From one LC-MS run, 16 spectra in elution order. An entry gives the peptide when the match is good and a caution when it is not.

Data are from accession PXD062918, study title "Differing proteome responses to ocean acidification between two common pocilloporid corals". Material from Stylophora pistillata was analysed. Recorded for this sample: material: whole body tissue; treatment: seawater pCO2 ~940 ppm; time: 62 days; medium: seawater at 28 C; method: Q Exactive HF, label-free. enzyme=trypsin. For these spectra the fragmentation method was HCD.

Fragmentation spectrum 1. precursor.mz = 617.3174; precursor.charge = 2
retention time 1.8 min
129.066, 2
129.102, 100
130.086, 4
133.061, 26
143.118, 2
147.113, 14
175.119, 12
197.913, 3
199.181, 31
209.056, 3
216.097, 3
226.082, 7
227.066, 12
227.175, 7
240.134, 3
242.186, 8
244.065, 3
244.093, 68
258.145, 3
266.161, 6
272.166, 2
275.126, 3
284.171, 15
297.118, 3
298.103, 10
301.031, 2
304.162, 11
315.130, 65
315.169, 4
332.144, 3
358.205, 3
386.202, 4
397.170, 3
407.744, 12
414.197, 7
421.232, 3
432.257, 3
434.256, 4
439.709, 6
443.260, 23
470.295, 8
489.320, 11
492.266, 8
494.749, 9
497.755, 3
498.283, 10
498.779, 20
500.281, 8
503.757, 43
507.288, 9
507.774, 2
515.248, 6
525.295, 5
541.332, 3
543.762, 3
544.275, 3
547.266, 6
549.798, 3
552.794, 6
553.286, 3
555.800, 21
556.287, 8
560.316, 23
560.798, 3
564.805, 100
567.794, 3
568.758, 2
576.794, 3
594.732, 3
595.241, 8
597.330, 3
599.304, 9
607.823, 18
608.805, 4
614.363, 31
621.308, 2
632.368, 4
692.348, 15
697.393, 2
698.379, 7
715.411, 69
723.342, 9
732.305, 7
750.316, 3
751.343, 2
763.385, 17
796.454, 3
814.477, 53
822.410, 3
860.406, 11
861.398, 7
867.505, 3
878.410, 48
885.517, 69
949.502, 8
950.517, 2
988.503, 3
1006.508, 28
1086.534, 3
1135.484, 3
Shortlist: no reliable match
Seems to contain ions of: LLKDAAEAHHK (2+, m/z 616.84): 147.113 y1, 227.175 b2, 284.171 y2, 421.232 y3, 470.295 b4, 492.266 y4, 541.332 b5, 621.308 y5, 692.348 y6, 763.385 y7, 878.410 y8, 1006.508 y9

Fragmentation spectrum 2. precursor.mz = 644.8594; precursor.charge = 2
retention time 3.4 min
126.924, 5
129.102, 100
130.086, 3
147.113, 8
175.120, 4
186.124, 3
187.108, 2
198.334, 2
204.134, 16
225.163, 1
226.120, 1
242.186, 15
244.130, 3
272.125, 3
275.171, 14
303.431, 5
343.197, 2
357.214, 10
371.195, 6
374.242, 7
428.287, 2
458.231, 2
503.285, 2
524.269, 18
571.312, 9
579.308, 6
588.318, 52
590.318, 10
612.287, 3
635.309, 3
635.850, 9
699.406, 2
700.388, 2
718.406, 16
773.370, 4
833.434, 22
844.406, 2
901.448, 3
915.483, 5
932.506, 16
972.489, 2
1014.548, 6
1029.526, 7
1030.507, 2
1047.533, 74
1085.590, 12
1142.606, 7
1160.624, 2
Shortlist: no peptide assigned

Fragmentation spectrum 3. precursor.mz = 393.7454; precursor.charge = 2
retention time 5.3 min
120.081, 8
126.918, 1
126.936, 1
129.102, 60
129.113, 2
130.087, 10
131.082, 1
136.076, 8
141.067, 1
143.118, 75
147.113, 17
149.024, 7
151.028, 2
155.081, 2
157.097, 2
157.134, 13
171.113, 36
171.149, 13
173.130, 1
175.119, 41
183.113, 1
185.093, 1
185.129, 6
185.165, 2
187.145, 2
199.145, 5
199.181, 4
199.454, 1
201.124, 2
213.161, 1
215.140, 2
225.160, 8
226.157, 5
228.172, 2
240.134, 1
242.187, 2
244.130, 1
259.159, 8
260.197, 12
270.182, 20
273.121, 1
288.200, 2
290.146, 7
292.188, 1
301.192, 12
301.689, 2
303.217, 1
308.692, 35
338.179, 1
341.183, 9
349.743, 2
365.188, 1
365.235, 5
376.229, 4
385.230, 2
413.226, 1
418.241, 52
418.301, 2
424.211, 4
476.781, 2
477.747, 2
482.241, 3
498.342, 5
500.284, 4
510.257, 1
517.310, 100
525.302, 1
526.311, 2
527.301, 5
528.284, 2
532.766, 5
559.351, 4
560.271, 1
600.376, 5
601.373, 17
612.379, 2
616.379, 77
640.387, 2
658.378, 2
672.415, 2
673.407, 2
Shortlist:
  GLVVKDR (probable)
Calculated mass: 785.4759 Da | Precursor mass error: +0.4 ppm | Share of listed intensity explained: 63% | Backbone bonds with an ion: 6 of 6
Marked peaks: 129.113 immonium R, 143.118 a2, 171.113 b2, 171.149 int(VV-CO), 175.119 y1, 185.165 int(LV-CO), 199.145 int(VV), 213.161 int(LV), 228.172 int(VK), 242.187 a3, 244.130 int(KD), 259.159 y4 2+, 270.182 b3, 273.121 y2-NH3, 290.146 y2, 308.692 y5 2+, 365.235 y6 2+, 385.230 p-NH3 2+, 418.241 y3, 500.284 y4-NH3, 517.310 y4, 616.379 y5

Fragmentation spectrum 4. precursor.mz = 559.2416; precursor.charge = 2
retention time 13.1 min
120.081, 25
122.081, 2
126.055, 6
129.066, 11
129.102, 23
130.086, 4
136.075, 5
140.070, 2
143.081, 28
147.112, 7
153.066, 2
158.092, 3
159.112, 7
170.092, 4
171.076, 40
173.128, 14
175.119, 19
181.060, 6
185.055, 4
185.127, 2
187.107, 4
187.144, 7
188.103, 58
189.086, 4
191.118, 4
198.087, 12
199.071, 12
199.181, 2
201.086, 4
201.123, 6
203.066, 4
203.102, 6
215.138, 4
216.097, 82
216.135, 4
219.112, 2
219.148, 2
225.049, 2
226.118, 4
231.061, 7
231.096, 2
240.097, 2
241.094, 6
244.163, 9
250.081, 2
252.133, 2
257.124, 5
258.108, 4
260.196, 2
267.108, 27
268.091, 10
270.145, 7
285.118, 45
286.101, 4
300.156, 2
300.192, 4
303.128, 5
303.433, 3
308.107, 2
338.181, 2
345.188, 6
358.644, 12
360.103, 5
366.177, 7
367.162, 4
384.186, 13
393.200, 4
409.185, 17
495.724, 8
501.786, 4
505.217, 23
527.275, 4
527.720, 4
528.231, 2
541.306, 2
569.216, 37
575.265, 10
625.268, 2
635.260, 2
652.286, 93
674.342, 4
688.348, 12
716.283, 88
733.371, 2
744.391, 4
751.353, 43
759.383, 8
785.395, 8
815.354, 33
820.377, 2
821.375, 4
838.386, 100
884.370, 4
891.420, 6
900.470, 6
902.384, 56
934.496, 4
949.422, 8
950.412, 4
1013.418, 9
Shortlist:
  NTSVFC(cam)SM(ox)R (probable)
Calculated mass: 1116.4692 Da | Precursor mass error: -0.5 ppm | Share of listed intensity explained: 68% | Backbone bonds with an ion: 6 of 8 | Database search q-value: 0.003 | Source protein: 60S ribosomal protein L13 (rpl13, A0A2B4SUV0)
Marked peaks: 120.081 immonium F, 158.092 y1-NH3, 159.112 int(SV-CO), 171.076 int(TS-H2O), 175.119 y1, 187.107 int(SV), 188.103 a2, 189.086 int(TS), 198.087 b2-H2O, 199.071 b2-NH3, 216.097 b2, 285.118 b3-H2O, 286.101 b3-NH3, 303.128 b3, 308.107 int(FC(cam)), 345.188 y3-CH4SO, 358.644 y5 2+, 384.186 b4-H2O, 409.185 y3, 505.217 y4-CH4SO, 569.216 y4, 652.286 y5-CH4SO, 716.283 y5, 751.353 y6-CH4SO, 815.354 y6, 838.386 y7-CH4SO, 884.370 y7-H2O, 902.384 y7

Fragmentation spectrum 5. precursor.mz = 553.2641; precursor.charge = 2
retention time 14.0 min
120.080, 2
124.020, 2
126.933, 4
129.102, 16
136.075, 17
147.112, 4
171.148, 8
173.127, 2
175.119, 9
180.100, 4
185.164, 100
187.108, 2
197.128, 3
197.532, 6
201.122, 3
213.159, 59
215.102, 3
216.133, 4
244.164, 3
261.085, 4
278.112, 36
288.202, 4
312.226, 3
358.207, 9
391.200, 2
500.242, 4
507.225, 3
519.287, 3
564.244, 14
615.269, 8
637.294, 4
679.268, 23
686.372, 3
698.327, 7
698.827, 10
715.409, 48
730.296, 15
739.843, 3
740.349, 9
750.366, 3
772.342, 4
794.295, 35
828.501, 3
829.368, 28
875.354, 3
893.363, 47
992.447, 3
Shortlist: no confident match

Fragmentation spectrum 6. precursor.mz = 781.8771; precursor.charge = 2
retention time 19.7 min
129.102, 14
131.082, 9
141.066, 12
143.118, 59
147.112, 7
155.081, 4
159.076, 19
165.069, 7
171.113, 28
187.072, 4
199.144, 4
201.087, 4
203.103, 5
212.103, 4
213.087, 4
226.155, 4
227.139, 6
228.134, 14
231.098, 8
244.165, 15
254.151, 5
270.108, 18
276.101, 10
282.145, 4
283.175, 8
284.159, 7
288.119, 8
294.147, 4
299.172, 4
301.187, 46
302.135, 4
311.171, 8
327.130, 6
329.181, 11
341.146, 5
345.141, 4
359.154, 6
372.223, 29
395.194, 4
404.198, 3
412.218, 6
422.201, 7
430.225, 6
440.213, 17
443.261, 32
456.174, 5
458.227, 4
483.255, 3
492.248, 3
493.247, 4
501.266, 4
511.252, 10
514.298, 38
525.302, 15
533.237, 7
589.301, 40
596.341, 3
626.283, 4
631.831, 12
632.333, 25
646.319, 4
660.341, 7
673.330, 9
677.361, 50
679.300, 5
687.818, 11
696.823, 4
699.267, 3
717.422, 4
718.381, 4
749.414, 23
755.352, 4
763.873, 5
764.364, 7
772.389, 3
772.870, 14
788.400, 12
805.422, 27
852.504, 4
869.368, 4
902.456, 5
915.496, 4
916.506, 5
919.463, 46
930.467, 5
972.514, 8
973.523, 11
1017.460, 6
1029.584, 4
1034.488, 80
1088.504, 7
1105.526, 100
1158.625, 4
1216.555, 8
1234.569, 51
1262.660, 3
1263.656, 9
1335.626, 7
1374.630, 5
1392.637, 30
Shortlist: not identified

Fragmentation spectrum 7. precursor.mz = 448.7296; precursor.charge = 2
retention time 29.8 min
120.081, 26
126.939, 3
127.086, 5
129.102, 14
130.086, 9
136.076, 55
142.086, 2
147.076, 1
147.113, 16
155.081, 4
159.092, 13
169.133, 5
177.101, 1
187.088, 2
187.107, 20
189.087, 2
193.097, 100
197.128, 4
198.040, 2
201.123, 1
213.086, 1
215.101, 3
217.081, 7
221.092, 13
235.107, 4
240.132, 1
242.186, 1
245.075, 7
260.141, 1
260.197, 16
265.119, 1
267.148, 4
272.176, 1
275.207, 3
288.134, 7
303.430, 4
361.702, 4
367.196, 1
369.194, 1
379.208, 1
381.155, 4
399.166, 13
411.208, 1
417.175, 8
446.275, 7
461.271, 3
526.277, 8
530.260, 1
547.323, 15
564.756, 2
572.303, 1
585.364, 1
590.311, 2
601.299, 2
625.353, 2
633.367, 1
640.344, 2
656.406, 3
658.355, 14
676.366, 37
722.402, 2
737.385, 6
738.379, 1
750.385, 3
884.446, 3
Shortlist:
  GYETWLK (probable)
Calculated mass: 895.4440 Da | Precursor mass error: +0.8 ppm | Share of listed intensity explained: 67% | Backbone bonds with an ion: 5 of 6 | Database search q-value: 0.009 | Source protein: Radixin (RDX, A0A2B4SZL5)
Marked peaks: 129.102 y1-H2O, 130.086 y1-NH3, 136.076 immonium Y, 147.113 y1, 159.092 immonium W, 193.097 a2, 221.092 b2, 242.186 y2-H2O, 260.141 int(TW-CO), 260.197 y2, 288.134 int(TW), 399.166 int(ETW-H2O), 411.208 y6-H2O 2+, 417.175 int(ETW), 446.275 y3, 530.260 int(ETWL), 547.323 y4, 658.355 y5-H2O, 676.366 y5
Likely co-fragmented peptide: DVDEFFEGEKK (3+, m/z 448.21): 215.101 b2, 275.207 y2, 461.271 y4, 590.311 y5, 737.385 y6, 884.446 y7

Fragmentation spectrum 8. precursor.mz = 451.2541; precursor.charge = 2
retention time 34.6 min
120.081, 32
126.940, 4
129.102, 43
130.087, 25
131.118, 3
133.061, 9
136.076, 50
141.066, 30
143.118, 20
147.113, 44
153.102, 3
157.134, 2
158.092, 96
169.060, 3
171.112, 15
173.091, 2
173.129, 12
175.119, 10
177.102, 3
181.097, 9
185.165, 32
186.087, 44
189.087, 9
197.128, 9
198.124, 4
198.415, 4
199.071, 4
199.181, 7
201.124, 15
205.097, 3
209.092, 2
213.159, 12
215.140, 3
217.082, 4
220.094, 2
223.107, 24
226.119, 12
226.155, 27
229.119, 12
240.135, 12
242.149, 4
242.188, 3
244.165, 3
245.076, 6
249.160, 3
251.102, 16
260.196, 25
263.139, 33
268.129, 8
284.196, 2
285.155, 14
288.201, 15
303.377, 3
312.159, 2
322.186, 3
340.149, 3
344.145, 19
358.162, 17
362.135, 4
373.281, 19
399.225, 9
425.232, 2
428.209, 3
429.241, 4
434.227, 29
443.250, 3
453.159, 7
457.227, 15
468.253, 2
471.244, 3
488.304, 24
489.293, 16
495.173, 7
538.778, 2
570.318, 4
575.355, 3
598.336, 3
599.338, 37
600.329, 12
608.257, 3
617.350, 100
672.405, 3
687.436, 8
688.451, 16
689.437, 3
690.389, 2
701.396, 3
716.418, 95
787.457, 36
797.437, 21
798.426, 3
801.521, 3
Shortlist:
  NAVEDLLK (confident)
Calculated mass: 900.4916 Da | Precursor mass error: +2.2 ppm | Share of listed intensity explained: 56% | Backbone bonds with an ion: 7 of 7 | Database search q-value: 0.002 | Source protein: Alanyl-tRNA editing protein Aarsd1 (aarsd1, A0A2B4SE34)
Marked peaks: 129.102 y1-H2O, 130.087 y1-NH3, 143.118 int(AV-CO), 147.113 y1, 158.092 a2, 169.060 b2-NH3, 171.112 int(AV), 186.087 b2, 201.124 int(VE-CO), 217.082 int(ED-CO), 229.119 int(VE), 242.188 y2-H2O, 245.076 int(ED), 260.196 y2, 268.129 b3-NH3, 285.155 b3, 340.149 int(EDL-H2O), 344.145 int(VED), 358.162 int(EDL), 373.281 y3, 457.227 int(VEDL), 471.244 int(EDLL), 488.304 y4, 599.338 y5-H2O, 600.329 y5-NH3, 617.350 y5, 716.418 y6, 787.457 y7

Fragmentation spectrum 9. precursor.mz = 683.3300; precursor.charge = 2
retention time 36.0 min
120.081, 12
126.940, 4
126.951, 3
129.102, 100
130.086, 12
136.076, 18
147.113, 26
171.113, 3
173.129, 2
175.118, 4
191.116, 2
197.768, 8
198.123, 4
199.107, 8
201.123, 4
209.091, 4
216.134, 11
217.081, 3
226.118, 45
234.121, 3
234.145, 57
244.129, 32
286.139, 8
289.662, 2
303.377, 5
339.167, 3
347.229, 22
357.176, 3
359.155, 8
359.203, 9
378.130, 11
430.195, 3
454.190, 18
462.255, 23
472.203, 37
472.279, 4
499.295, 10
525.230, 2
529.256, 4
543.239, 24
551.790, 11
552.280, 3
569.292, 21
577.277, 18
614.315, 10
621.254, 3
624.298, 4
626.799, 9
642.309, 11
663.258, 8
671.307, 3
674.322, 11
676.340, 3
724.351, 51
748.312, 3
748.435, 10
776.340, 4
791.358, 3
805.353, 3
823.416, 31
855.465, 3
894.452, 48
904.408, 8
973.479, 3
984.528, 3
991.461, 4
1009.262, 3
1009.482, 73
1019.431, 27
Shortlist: not identified

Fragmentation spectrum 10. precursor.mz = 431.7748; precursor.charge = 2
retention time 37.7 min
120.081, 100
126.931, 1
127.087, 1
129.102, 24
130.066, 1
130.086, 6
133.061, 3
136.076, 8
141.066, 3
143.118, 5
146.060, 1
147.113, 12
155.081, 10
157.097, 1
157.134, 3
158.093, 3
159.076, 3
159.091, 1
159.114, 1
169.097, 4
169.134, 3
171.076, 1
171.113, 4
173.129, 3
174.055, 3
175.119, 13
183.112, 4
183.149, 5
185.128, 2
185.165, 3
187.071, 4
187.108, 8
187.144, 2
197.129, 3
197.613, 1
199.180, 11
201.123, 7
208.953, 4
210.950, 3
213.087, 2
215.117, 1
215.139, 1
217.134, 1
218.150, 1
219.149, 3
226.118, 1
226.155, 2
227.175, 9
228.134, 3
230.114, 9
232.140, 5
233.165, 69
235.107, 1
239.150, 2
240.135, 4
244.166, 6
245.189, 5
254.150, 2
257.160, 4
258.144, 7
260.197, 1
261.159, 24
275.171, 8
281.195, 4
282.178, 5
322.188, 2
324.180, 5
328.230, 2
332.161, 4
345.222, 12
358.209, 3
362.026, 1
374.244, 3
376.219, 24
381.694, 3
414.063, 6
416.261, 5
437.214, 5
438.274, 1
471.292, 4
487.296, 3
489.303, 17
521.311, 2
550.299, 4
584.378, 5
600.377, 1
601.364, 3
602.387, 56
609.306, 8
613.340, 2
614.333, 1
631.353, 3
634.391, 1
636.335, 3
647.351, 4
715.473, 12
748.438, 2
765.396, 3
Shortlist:
  FLLLTQK (probable)
Calculated mass: 861.5324 Da | Precursor mass error: +3.1 ppm | Share of listed intensity explained: 62% | Backbone bonds with an ion: 6 of 6 | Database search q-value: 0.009 | Source protein: Transcription elongation regulator 1-like protein (Tcerg1l, A0A2B4RXP9)
Marked peaks: 120.081 immonium F, 129.102 y1-H2O, 130.086 y1-NH3, 147.113 y1, 187.144 int(LT-CO), 197.129 int(LT-H2O), 199.180 int(LL-CO), 215.139 int(LT), 227.175 int(LL), 230.114 int(TQ), 233.165 a2, 257.160 y2-H2O, 258.144 y2-NH3, 261.159 b2, 275.171 y2, 358.209 y3-H2O, 374.244 b3, 376.219 y3, 471.292 y4-H2O, 489.303 y4, 584.378 y5-H2O, 602.387 y5, 715.473 y6

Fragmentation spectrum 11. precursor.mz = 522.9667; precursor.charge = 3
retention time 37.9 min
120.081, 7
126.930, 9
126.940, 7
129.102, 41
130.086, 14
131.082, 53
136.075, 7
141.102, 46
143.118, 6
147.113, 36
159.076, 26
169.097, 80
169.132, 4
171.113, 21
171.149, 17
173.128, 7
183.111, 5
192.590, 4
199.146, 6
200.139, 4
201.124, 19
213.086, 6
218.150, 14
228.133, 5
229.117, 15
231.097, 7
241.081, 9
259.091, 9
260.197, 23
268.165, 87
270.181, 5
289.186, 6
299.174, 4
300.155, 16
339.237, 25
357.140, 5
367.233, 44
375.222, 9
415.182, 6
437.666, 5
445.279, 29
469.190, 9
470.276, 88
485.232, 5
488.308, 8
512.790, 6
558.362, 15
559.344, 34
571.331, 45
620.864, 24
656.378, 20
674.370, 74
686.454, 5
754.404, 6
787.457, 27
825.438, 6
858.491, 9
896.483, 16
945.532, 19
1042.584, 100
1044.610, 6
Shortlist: no confident match

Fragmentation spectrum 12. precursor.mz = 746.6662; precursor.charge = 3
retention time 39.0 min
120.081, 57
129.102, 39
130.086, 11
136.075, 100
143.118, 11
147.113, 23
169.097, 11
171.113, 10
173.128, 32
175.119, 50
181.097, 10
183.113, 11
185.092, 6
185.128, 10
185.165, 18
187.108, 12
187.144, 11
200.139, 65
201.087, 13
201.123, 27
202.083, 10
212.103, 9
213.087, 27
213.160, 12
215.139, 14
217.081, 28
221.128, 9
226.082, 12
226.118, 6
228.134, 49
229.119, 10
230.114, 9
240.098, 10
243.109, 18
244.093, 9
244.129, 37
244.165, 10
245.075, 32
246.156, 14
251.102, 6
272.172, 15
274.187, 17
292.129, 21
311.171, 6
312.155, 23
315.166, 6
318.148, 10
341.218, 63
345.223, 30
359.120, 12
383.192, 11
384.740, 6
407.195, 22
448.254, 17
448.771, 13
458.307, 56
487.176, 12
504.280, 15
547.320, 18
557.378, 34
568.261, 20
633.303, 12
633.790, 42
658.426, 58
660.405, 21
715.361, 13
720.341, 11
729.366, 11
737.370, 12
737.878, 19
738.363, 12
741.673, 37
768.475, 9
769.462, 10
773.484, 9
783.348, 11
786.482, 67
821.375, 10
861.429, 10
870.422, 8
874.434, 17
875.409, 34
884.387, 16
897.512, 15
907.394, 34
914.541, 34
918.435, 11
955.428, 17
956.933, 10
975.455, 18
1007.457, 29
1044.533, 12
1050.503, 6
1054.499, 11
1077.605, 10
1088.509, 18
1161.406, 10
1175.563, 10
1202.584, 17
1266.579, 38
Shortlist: no reliable match

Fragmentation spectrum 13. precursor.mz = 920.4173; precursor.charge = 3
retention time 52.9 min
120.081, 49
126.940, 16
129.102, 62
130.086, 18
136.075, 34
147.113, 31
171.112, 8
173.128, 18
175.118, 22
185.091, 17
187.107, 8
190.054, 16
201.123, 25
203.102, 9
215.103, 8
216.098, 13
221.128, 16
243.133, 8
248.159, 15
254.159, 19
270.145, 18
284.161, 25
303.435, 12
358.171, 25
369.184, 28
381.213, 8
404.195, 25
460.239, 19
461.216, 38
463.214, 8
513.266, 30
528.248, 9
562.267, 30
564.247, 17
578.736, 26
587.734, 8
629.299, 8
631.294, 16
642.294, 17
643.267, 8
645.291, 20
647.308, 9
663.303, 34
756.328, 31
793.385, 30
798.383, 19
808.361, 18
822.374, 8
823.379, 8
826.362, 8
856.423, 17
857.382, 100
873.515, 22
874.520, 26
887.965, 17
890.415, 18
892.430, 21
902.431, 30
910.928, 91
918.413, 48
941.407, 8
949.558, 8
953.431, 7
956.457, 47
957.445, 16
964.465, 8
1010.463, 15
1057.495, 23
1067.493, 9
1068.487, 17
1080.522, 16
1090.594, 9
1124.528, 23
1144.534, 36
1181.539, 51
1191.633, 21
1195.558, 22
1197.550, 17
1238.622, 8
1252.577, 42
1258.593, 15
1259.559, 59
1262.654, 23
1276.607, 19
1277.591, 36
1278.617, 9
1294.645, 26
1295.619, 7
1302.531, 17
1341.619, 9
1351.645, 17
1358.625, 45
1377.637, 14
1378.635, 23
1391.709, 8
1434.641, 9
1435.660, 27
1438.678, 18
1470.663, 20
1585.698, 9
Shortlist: unassigned

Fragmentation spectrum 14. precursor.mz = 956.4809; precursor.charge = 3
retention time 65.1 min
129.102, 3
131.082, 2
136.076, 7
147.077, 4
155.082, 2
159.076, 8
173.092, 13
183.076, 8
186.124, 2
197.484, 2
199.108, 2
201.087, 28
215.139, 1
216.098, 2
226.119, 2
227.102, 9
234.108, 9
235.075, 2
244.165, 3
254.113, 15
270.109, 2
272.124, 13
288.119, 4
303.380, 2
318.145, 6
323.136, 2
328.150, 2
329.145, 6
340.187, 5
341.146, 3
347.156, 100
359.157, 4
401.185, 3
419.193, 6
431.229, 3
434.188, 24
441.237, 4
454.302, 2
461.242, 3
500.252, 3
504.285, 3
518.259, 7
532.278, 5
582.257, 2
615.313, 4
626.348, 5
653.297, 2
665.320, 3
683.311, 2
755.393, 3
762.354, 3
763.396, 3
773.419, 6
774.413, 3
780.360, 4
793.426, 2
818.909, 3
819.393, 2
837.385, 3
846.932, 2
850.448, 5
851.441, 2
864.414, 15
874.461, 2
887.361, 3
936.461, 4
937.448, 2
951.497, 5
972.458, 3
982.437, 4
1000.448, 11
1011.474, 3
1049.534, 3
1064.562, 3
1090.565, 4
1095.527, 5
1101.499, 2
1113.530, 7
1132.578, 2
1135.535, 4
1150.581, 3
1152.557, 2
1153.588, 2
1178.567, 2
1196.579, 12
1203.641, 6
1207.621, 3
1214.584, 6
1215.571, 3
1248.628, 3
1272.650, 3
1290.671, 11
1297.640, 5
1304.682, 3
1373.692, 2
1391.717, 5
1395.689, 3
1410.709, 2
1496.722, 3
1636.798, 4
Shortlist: unassigned

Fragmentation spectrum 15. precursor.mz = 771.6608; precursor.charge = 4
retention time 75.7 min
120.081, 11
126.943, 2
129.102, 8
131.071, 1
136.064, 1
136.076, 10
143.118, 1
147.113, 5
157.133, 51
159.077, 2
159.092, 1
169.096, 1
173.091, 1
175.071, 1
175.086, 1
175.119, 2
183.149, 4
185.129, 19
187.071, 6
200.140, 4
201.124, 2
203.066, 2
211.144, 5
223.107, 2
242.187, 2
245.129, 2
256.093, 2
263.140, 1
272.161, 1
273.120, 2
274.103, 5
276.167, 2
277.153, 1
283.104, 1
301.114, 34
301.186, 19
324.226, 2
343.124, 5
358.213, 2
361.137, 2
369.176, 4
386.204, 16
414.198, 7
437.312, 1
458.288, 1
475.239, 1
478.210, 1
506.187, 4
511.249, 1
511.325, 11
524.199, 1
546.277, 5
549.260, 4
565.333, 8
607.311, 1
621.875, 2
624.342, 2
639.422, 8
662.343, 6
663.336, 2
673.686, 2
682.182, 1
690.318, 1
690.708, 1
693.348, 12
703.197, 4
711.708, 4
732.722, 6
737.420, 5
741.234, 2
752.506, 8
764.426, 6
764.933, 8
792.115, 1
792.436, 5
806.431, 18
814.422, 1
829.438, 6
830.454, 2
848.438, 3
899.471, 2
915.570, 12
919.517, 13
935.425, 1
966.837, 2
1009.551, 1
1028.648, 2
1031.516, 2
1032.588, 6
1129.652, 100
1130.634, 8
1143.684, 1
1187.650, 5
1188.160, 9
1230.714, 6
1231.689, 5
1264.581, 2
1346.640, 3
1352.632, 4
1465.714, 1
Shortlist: unassigned

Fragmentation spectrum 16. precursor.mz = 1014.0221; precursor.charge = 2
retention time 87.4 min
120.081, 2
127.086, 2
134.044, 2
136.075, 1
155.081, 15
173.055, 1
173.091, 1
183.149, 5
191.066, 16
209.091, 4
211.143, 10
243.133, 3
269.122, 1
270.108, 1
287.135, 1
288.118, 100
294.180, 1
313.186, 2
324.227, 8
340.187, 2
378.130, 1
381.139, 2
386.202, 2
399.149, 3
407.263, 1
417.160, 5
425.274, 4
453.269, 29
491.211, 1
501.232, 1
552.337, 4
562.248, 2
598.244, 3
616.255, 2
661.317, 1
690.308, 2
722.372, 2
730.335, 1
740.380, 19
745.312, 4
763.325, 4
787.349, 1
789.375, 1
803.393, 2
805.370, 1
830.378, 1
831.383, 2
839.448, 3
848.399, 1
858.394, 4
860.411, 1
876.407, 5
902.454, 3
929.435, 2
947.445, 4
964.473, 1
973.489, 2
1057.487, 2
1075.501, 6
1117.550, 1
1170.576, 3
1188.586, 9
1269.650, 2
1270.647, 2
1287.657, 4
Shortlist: unassigned